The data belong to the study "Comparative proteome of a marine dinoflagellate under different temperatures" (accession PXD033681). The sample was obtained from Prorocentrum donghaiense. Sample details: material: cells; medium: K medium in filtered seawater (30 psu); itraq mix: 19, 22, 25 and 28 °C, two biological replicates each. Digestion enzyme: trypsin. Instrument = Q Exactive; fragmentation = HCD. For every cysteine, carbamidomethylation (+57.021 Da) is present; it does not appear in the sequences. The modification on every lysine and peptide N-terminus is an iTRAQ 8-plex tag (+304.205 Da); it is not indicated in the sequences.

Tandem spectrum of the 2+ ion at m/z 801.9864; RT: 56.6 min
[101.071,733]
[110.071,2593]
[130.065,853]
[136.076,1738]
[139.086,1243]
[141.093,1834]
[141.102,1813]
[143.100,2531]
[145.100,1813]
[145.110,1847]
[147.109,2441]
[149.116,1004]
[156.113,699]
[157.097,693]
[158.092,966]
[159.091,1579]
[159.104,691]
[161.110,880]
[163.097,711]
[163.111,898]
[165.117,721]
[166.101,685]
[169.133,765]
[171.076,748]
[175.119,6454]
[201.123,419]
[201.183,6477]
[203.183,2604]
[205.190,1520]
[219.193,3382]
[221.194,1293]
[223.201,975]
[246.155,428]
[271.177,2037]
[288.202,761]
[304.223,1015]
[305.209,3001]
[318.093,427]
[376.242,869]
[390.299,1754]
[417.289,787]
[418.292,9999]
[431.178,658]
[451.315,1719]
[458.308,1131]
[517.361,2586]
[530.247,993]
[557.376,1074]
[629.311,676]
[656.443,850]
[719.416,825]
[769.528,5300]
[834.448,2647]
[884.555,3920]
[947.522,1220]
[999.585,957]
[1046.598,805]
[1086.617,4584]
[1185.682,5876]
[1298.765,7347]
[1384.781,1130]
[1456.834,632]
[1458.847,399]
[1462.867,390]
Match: LVSDDIVVGIIR
Confidence in the match: secure, 99%
Not ruled out: none found
Modified residues: only the fixed ones | Chemical formula: C65[13C]7H127N18[15N]O21 | Theoretical neutral mass: 1601.9659 Da | Explained intensity: 49% | Protein: Adenylate kinase active site lid domain-containing protein (PCOR1329_LOCUS32190, A0ABN9SSH6)
Peak assignments:
418.292	b(1)
175.119	y(1)
1185.682	y(11)
769.528	y(7)
1086.617	y(10)
884.555	y(8)
305.209	whole tag
834.448	b(5)
517.361	b(2)
271.177	y(2)-NH3
390.299	a(1)
947.522	b(6)
458.308	y(4)
557.376	y(5)
158.092	y(1)-NH3
999.585	y(9)
656.443	y(6)
719.416	b(4)
1046.598	b(7)
288.202	y(2)
157.097	int. VG
431.178	int. SDDI
318.093	int. SDD